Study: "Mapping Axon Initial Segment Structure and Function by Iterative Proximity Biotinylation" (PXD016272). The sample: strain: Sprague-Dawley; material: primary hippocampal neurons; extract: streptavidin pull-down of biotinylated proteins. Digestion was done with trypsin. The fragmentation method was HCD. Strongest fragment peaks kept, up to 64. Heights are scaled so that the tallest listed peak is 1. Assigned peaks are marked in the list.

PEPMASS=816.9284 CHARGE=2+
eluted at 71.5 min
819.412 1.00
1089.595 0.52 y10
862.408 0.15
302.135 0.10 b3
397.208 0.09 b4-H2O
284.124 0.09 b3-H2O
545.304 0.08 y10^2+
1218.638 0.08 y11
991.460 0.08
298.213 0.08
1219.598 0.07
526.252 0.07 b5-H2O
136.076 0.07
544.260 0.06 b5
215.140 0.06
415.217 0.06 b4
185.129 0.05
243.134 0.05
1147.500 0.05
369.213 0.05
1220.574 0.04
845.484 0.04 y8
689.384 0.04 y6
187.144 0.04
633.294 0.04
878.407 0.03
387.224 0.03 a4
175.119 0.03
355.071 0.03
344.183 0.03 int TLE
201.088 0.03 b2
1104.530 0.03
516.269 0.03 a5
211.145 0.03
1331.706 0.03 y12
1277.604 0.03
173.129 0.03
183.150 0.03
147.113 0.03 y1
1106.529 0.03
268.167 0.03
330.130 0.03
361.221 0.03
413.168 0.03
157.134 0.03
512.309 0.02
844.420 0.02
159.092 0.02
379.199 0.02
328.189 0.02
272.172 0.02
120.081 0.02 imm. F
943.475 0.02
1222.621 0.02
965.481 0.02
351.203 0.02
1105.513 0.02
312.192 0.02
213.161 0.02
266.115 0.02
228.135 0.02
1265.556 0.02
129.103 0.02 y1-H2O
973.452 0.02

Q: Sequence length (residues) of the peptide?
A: Length: 15 residues.

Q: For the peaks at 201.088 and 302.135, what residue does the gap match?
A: For a gap of 101.047, the match is threonine (T), with residue mass 101.048.

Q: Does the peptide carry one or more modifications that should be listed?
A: No modifications to list.

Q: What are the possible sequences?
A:
1) EATLEPFGVNSLEVK - 99%